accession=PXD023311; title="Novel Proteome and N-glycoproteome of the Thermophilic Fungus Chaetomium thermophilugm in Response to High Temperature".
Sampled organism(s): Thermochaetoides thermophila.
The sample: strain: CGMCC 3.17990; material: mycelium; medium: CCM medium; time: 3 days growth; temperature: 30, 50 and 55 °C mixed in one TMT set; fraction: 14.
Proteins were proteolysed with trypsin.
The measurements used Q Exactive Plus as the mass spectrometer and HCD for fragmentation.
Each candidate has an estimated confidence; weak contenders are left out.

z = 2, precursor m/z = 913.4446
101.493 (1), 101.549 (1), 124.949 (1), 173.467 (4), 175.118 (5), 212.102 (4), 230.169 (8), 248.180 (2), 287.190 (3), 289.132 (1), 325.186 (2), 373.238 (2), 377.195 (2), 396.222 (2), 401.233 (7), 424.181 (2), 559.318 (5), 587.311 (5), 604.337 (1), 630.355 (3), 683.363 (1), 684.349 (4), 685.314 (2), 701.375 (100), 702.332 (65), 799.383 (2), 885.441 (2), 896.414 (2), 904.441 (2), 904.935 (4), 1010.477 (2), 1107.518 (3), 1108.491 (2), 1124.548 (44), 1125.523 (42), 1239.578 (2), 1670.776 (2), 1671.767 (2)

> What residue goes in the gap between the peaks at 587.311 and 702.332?
The observed gap, 115.021, agrees with the residue mass of aspartate (D), 115.027.

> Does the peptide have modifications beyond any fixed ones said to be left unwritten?
Yes. Modification list: a TMT 6/10/11-plex tag on the N-terminus.

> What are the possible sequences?
  (+229.16)-GNWDPNPDPNIAMR	0.99

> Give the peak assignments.
175.118 [y1] | 377.195 [y3] | 701.375 [y6] | 1124.548 [y10] | 1239.578 [y11] | 287.190 [b1] | 401.233 [b2] | 587.311 [b3] | 702.332 [b4] | 1010.477 [b7] | 1125.523 [b8] | 289.132 [y2-NH3] | 684.349 [y6-NH3] | 685.314 [b4-NH3] | 896.414 [b6-NH3] | 1108.491 [b8-NH3] | 373.238 [a2] | 559.318 [a3] | 904.441 [p-H2O²⁺] | 904.935 [p-NH3²⁺] | 212.102 [internal-PN] | 325.186 [internal-PNI] | 396.222 [internal-PNIA] | 424.181 [internal-DPNP] | 230.169 [tag ion]

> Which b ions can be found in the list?
b1, b2, b3, b4, b7 and b8.

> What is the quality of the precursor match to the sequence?
By calculation the m/z is 913.4463, which means an error of -1.8 ppm.